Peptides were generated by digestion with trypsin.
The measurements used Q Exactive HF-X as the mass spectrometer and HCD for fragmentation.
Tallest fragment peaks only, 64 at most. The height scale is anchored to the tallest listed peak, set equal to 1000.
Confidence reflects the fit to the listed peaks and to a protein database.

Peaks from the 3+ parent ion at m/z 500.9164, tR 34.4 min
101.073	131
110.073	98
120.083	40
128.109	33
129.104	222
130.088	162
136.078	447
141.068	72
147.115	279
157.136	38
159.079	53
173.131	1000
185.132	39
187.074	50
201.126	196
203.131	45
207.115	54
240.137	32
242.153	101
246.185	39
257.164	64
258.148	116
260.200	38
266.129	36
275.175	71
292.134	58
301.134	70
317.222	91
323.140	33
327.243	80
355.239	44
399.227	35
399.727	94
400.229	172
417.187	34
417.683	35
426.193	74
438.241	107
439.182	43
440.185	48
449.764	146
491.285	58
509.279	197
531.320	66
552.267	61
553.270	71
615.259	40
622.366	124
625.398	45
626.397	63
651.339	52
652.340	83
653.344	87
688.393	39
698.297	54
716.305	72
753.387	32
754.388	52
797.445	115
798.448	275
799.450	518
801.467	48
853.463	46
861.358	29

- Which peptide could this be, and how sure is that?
  ADYHQTYLAYQK
Certainty: confident, 99%
Also possible: none close

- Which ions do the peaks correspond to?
  147.115: y1, 275.175: y2, 438.241: y3, 509.279: y4, 622.366: y5, 187.074: b2, 615.259: b5, 716.305: b6, 440.185: b7^2, 129.104: y1-H2O, 130.088: y1-NH3, 257.164: y2-H2O, 258.148: y2-NH3, 698.297: b6-H2O, 861.358: b7-H2O, 159.079: a2, 101.073: Imm-Q, 110.073: Imm-H, 136.078: Imm-Y

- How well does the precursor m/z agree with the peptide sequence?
  Theoretical m/z 500.9088; mass error +15.2 ppm.

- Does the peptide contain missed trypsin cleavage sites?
  Missed cleavages: none.

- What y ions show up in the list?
  y1, y2, y3, y4 and y5.